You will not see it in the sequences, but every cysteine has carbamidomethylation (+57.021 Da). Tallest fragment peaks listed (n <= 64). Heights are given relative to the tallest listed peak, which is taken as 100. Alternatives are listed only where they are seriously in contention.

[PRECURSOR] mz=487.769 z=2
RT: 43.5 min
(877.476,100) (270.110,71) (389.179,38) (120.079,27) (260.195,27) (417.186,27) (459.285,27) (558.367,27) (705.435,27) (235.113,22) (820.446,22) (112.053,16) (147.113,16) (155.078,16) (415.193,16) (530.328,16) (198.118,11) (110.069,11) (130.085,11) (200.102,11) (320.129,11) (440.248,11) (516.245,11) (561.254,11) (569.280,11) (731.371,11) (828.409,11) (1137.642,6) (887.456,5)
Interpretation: PGDFVAQIK (99%)
PTMs: none
Elemental formula: C45H71N11O13
Theoretical neutral mass: 973.5233 Da
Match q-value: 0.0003
Measured neutral mass: 973.523 Da
Residues the ladder does not order: A6-Q7
Peak annotations:
- 120.08: F immonium
- 130.09: y1-NH3
- 147.11: y1
- 200.10: int. AQ
- 260.20: y2
- 270.11: b3
- 459.29: y4
- 516.25: b5
- 558.37: y5
- 569.28: b6-H2O
- 705.44: y6
- 820.45: y7
- 828.41: b8
- 877.48: y8

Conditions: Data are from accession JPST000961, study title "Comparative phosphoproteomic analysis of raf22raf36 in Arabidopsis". Taxon: Arabidopsis thaliana. Phosphopeptide-enriched protein digests from Arabidopsis plants analysed by LC-MS/MS on a TripleTOF 5600. Enzyme: trypsin. Instrument: TripleTOF 5600.